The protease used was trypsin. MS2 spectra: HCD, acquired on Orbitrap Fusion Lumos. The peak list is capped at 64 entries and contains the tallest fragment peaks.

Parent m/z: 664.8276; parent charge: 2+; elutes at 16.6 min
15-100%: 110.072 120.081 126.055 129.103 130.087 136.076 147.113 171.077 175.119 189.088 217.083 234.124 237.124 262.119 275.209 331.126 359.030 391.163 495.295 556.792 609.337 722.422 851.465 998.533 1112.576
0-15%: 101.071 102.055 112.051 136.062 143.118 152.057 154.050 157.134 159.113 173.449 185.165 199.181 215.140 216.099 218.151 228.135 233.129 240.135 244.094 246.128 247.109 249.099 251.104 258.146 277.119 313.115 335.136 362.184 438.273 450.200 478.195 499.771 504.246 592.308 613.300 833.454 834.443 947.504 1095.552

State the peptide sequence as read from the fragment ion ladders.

With a charge of 2+, the precursor at m/z 664.8276 amounts to 1327.641 Da as a neutral molecule.

y ions read from the C-terminal end; the starting point is water plus a proton (19.018):
y1 147.113: +128.095 = K
y2 275.209: +128.096 = K
y3 438.273: +163.064 = Y
y4 495.295: +57.022 = G
y5 609.337: +114.042 = N
y6 722.422: +113.085 = L/I
y7 851.465: +129.043 = E
y8 998.533: +147.068 = F
y9 1112.576: +114.043 = N
What is left from the last y ion to MH+: 216.07 = a gap that fits D + T, or E + S (order open)

b series from the N-terminal end, starting value H+ (1.007):
b2 217.083: +216.076 = a gap that fits D + T, or E + S (order open)
b3 331.126: +114.043 = N
b4 478.195: +147.069 = F

What the steps support is (216.076 Da)NFELNGYKK; they leave the rest open. Mass does not tell L from I, so L stands for either.

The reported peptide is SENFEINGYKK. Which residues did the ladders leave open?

- SE: calculated 216.075, observed 216.076
Total: 1327.641 Da calculated, 1327.641 Da from the precursor.

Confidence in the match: secure, 99%
Peak assignments: 102.055 is E immonium | 120.081 is F immonium | 129.103 is y1-H2O | 130.087 is y1-NH3 | 136.076 is Y immonium | 147.113 is y1 | 189.088 is a2 | 216.099 is internal EN-CO | 217.083 is b2 | 228.135 is internal IN | 234.124 is internal NF-CO | 244.094 is internal EN | 262.119 is internal NF | 275.209 is y2 | 277.119 is internal FE | 313.115 is b3-H2O | 331.126 is b3 | 335.136 is internal NGY | 391.163 is internal ENF | 438.273 is y3 | 450.200 is a4 | 478.195 is b4 | 495.295 is y4 | 499.771 is y8^2 | 504.246 is internal NFEI | 556.792 is y9^2 | 592.308 is y5-NH3 | 609.337 is y5 | 722.422 is y6 | 833.454 is y7-H2O | 834.443 is y7-NH3 | 851.465 is y7 | 998.533 is y8 | 1095.552 is y9-NH3 | 1112.576 is y9